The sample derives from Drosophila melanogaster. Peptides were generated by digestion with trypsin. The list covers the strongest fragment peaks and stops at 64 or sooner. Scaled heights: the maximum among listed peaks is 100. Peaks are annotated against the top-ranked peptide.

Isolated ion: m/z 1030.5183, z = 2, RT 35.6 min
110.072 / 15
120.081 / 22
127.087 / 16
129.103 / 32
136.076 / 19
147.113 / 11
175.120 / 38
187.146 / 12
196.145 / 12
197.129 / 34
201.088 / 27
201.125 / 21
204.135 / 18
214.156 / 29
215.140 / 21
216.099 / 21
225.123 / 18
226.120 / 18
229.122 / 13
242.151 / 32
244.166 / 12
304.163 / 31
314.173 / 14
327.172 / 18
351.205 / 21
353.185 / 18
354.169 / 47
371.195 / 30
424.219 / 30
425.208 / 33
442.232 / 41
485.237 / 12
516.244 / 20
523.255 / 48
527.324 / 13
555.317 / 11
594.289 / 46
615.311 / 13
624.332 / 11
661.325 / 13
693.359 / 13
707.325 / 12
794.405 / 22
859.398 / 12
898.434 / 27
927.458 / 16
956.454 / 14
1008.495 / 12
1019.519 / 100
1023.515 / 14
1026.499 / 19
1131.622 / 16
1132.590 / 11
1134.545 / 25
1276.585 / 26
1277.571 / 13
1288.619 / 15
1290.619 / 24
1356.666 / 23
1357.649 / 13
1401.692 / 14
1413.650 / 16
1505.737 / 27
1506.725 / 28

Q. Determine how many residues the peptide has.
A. Residues: 20.

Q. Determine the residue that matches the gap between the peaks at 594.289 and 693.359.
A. The spacing comes out at 99.070. That corresponds to valine (V), residue mass 99.068.

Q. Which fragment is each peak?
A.
  147.113 y1 +K
  204.135 y2 +G
  351.205 y3 +F
  523.255 y5 +GD
  594.289 y6 +A
  693.359 y7 +V
  794.405 y8 +T
  1019.519 y10 +PQ
  1134.545 y11 +D
  1505.737 y15
  242.151 b2 +QL
  371.195 b3 +E
  442.232 b4 +A
  555.317 b5 +I
  129.103 y1-H2O
  225.123 b2-NH3
  353.185 b3-H2O
  354.169 b3-NH3
  424.219 b4-H2O
  425.208 b4-NH3
  624.332 b6-H2O
  1023.515 b10-H2O
  214.156 a2
  527.324 a5
  201.088 EA internal
  201.125 IS internal
  216.099 SQ internal
  226.120 PQ internal
  314.173 LEA internal
  120.081 immonium F

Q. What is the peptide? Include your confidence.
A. QLEAISQGVDPQTVAGDFGK
Estimated confidence: secure

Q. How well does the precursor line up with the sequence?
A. Computed m/z 1030.5184, giving -0.1 ppm error.